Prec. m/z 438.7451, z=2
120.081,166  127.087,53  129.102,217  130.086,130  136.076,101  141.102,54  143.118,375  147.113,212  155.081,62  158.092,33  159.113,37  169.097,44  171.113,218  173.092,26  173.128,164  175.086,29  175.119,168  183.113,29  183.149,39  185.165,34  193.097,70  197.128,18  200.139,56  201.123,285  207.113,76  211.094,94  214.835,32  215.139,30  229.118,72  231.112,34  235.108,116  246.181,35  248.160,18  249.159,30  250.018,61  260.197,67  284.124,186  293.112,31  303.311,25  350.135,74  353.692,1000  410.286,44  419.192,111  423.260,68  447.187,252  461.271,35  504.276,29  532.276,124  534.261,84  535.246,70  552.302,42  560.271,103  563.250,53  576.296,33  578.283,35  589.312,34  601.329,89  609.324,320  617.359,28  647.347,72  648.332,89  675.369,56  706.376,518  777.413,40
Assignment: VAPGEYLK
Chance of being right: 99%
Mods: none | Formula: C41H65N9O12 | Share of listed intensity explained: 60% | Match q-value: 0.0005 | Order taken from the database: none
Fragment ions: {"127.087": "int(PG-CO)", "129.102": "y1-H2O", "130.086": "y1-NH3", "136.076": "imm(Y)", "141.102": "int(AP-CO)", "143.118": "a2", "147.113": "y1", "155.081": "int(PG)", "169.097": "int(AP)", "171.113": "b2", "260.197": "y2", "284.124": "int(PGE)", "293.112": "int(EY)", "350.135": "int(GEY)", "353.692": "y6 2+", "423.260": "y3", "447.187": "int(PGEY)", "552.302": "y4", "560.271": "int(PGEYL)", "609.324": "y5", "706.376": "y6", "777.413": "y7"}

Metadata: enzyme=trypsin. The instrument was Q Exactive HF.